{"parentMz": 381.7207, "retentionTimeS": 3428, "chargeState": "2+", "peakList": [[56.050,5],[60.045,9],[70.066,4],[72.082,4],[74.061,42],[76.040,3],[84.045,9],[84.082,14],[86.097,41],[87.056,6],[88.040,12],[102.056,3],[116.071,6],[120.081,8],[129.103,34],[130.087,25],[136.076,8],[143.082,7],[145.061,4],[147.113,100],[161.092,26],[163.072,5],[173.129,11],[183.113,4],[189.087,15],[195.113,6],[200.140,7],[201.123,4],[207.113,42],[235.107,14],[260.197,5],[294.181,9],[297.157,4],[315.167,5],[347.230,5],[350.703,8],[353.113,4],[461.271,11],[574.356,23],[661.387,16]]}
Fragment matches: immonium S = 60.045, a1 = 74.061, immonium K-NH3 = 84.082, immonium L/I = 86.097, immonium N = 87.056, y1-H2O = 129.103, y1-NH3 = 130.087, y1 = 147.113, a2 = 161.092, int. SL-CO = 173.129, int. SL-H2O = 183.113, b2 = 189.087, int. SL = 201.123, y2 = 260.197, int. SLN-H2O = 297.157, int. SLN = 315.167, y3 = 347.230, y4 = 461.271, y5 = 574.356, y6 = 661.387
Candidates, best first:
1) TSLNSIK [98%]
Mods: none
Chemical formula: C32H59N9O12
Monoisotopic mass: 761.4283 Da
Error: -1.9 ppm
Explained intensity: 70%
Cleavages seen: 6 of 6
Precursor neutral mass: 761.427 Da
Stretches of unproven order: none

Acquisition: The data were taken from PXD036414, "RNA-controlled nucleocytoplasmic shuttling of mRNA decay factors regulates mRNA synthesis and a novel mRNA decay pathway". Organism(s): Saccharomyces cerevisiae. Conditions of this sample: treatment: anti-FLAG pull-down (bait Xrn1-FLAG); extract: SDS-PAGE in-gel tryptic digest. enzyme=trypsin. Peptides were fragmented with HCD and the spectra were recorded on Q Exactive.